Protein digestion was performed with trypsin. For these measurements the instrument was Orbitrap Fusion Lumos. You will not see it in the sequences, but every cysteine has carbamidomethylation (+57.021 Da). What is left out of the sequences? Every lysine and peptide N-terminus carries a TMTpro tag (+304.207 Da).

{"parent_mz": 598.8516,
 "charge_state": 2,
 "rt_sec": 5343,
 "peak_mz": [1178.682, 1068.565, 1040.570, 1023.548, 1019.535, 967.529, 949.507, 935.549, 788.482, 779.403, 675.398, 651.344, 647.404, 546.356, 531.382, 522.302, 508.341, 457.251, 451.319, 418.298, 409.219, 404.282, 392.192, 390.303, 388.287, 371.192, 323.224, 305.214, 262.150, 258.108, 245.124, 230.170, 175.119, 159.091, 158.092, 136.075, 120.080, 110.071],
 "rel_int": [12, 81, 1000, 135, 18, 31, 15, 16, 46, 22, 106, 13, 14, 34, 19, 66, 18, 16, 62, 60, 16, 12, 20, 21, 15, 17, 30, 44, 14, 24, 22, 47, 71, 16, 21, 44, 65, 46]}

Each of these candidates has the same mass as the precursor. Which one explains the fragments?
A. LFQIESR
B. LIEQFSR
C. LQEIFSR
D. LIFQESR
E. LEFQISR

C.

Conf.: very strong
Explained peaks: {"175.119": "y1", "262.150": "y2", "409.219": "y3", "522.302": "y4", "651.344": "y5", "779.403": "y6", "418.298": "b1", "546.356": "b2", "675.398": "b3", "788.482": "b4", "935.549": "b5", "158.092": "y1-NH3", "245.124": "y2-NH3", "392.192": "y3-NH3", "390.303": "a1", "647.404": "a3", "371.192": "internal QEI", "120.080": "immonium F", "305.214": "cleaved tag"}